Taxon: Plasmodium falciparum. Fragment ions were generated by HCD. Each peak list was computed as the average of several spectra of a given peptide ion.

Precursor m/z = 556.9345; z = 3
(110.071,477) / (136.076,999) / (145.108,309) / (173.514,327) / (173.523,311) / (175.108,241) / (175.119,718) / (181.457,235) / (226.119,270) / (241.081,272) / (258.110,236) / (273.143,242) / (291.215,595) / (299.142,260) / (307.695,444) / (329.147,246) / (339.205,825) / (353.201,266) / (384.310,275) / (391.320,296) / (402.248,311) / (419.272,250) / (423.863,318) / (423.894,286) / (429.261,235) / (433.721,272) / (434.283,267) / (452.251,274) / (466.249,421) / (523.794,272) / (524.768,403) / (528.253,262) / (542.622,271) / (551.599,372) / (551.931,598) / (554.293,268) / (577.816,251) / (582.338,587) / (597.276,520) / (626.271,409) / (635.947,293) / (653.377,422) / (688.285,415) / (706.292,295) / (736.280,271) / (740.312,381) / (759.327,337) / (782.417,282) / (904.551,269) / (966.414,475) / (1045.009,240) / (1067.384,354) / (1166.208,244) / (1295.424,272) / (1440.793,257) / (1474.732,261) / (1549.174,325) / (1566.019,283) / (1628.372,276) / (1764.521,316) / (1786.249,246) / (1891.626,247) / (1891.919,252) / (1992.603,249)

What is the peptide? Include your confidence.
1) [+144.1021]-E[-18.0106]ASNC[+57.0215]AQEAYQK[+144.1021] - very strong

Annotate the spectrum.
* 136.076 = imm(Y)
* 145.108 = cleaved tag
* 291.215 = y(1)
* 329.147 = int. AQE
* 402.248 = y(2)-NH3
* 419.272 = y(2)
* 528.253 = b(4)
* 582.338 = y(3)
* 653.377 = y(4)
* 688.285 = b(5)
* 759.327 = b(6)
* 782.417 = y(5)